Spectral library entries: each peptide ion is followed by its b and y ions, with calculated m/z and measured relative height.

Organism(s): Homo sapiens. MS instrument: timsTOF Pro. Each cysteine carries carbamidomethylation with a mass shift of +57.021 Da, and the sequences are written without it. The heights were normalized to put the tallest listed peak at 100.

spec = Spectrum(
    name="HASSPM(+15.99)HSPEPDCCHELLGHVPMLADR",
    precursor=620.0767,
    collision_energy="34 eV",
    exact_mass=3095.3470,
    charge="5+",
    mz=[209.103, 240.614, 296.135, 351.684, 361.183, 382.661, 383.167, 426.177, 474.267, 474.703, 539.225, 554.800, 587.751, 605.308, 627.255, 675.864, 702.360, 744.393, 764.314, 801.429, 805.295, 824.408, 938.488, 948.399, 961.937, 995.509, 1010.464, 1077.442, 1079.941, 1148.470, 1221.677],
    abundance=[26, 20, 20, 20, 18, 10, 24, 13, 38, 32, 16, 34, 13, 41, 22, 16, 100, 17, 7, 22, 13, 3, 18, 16, 18, 13, 23, 22, 13, 13, 10],
    label=["b2", "b5++", "b3", "y6++", "y3", "b7++", "b4", "b8++", "y4", "b9++", "b10++", "y10++", "b11++", "y5", "b6", "y12++", "y6", "y13++", "b7", "y7", "b14++", "y14++", "y8", "b9", "y16++", "y9", "y17++", "b10", "b19++", "b20++", "y11"]
)

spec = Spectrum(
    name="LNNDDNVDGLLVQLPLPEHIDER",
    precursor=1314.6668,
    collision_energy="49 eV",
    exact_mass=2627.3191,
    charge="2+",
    mz=[304.162, 419.188, 532.273, 669.331, 785.342, 798.374, 895.427, 900.369, 1105.564, 1183.559, 1445.775],
    abundance=[71, 71, 100, 19, 65, 19, 71, 81, 77, 42, 69],
    label=["y2", "y3", "y4", "y5", "b7", "y6", "y7", "b8", "y9", "b11", "y12"]
)

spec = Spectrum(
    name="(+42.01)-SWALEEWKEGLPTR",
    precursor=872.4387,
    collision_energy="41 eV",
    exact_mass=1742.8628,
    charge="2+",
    mz=[316.129, 373.219, 387.166, 486.303, 500.250, 543.325, 629.293, 672.367, 758.336, 800.462, 986.542, 1115.584, 1201.552, 1244.627, 1428.748],
    abundance=[32, 58, 46, 32, 100, 62, 8, 25, 20, 36, 24, 38, 37, 29, 22],
    label=["b2", "y3", "b3", "y4", "b4", "y5", "b5", "y6", "b6", "y7", "y8", "y9", "b9", "y10", "y12"]
)

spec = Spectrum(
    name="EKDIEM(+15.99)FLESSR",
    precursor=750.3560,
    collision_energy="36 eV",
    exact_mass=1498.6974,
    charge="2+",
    mz=[258.145, 262.151, 478.226, 486.256, 591.310, 615.298, 738.378, 1014.456, 1127.540],
    abundance=[85, 94, 49, 100, 88, 76, 57, 62, 75],
    label=["b2", "y2", "y4", "b4", "y5", "b5", "y6", "y8", "y9"]
)

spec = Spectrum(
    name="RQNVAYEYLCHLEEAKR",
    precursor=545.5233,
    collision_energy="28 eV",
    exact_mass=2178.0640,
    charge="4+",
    mz=[303.214, 374.251, 399.210, 431.214, 498.278, 503.294, 512.746, 521.759, 569.315, 578.301, 632.336, 659.832, 724.354, 732.379, 745.420, 805.885, 841.404, 861.421, 882.479, 1042.510, 1155.594, 1318.657],
    abundance=[27, 10, 100, 21, 27, 18, 17, 44, 62, 23, 29, 73, 27, 59, 19, 27, 78, 18, 28, 4, 9, 5],
    label=["y2", "y3", "b3", "b7++", "b4", "y4", "b8++", "y8++", "b5", "y9++", "y5", "y10++", "y11++", "b6", "y6", "y12++", "y13++", "b7", "y7", "y8", "y9", "y10"]
)

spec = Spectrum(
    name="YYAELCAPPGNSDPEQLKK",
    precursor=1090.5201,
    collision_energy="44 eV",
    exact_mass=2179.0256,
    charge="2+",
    mz=[398.171, 527.214, 640.298, 645.393, 742.446, 800.328, 871.365, 944.505, 1115.569, 1212.622, 1236.535, 1309.675, 1380.712],
    abundance=[95, 45, 27, 33, 86, 14, 63, 48, 15, 16, 15, 100, 14],
    label=["b3", "b4", "b5", "y5", "y6", "b6", "b7", "y8", "y10", "y11", "b11", "y12", "y13"]
)

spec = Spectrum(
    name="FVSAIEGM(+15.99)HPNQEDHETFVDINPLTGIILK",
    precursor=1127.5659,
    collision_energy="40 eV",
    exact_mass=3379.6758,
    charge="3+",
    mz=[373.281, 405.213, 486.365, 518.297, 644.434, 704.361, 786.343, 851.397, 854.571, 854.873, 919.394, 963.023, 968.614, 969.918, 988.456, 1043.452, 1081.698, 1092.986, 1150.500, 1197.121, 1264.063, 1432.200, 1448.166, 1561.250],
    abundance=[25, 62, 67, 10, 39, 23, 53, 25, 75, 70, 100, 62, 22, 82, 33, 51, 12, 54, 53, 36, 65, 83, 12, 39],
    label=["y3", "b4", "y4", "b5", "y6", "b7", "b14++", "b8", "y8", "b15++", "b16++", "y17++", "y9", "b17++", "b9", "b18++", "y10", "b19++", "b20++", "y21++", "b22++", "y25++", "b26++", "b28++"]
)